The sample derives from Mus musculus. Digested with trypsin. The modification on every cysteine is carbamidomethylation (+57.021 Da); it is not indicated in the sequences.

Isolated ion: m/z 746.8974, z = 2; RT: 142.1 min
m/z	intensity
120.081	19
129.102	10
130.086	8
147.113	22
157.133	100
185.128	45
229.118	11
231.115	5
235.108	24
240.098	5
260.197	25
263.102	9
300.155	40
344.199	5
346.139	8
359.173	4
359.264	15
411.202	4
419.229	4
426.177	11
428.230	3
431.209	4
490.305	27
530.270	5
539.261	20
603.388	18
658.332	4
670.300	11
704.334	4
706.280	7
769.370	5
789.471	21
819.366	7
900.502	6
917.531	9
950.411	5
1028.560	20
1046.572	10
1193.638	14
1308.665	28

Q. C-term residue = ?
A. Lysine, written K.

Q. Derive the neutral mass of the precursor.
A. 1491.780 Da; that is (m/z − 1.00728) times 2.

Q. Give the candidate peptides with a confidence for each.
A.
* ALDFT(+27.99)QWLMVLK | fairly confident, 90%

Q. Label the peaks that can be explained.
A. [(147.11, "y1"), (260.20, "y2"), (359.26, "y3"), (490.31, "y4"), (603.39, "y5"), (789.47, "y6"), (917.53, "y7"), (1046.57, "y8"), (1193.64, "y9"), (1308.67, "y10"), (185.13, "b2"), (300.16, "b3"), (129.10, "y1-H2O"), (130.09, "y1-NH3"), (900.50, "y7-NH3"), (1028.56, "y8-H2O"), (157.13, "a2"), (229.12, "internal LD"), (231.12, "internal MV"), (235.11, "internal DF-CO"), (263.10, "internal DF"), (344.20, "internal LMV"), (428.23, "internal QWL"), (431.21, "internal WLM"), (120.08, "F immonium")]

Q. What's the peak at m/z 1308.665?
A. At m/z 1308.665: y10, corresponding to the last 10 residues (DFTQWLMVLK), charge 1+.

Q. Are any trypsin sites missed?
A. There are none.

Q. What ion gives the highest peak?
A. The ion at m/z 157.133 is a2, corresponding to the first 2 residues (AL), charge 1+, minus CO.

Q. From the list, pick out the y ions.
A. y1, y2, y3, y4, y5, y6, y7, y8, y9 and y10.